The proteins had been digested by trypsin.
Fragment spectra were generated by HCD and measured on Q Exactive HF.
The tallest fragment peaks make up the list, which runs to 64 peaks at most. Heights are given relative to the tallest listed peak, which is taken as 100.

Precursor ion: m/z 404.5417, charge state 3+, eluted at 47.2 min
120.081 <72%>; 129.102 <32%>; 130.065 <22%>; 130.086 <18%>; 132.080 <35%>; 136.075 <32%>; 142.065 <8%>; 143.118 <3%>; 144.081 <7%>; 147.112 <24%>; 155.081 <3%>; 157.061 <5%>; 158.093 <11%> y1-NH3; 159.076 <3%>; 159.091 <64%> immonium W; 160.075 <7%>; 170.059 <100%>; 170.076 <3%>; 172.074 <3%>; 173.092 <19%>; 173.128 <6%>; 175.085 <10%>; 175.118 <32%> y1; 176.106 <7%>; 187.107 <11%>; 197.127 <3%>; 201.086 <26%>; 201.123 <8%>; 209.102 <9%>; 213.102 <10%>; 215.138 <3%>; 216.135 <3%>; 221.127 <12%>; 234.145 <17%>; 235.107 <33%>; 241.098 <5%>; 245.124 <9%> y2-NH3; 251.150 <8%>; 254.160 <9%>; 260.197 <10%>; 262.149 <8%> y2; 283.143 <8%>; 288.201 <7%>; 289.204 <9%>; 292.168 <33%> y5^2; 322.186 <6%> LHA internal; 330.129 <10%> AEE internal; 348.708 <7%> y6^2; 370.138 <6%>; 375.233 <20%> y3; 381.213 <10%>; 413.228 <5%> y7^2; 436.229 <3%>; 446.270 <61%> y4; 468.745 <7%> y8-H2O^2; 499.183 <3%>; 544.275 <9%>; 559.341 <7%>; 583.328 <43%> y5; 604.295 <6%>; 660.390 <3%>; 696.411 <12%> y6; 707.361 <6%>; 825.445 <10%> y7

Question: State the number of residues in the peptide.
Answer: Its length is 10 residues.

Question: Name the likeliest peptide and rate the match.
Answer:
  WAEELHALSR, 99%

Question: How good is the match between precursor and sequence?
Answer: Computed m/z 404.5438, giving -5.1 ppm error.

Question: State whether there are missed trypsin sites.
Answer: The peptide contains none.

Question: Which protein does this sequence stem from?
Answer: Protein arginine N-methyltransferase 9 (Prmt9, Q3U3W5), residues 73 to 82.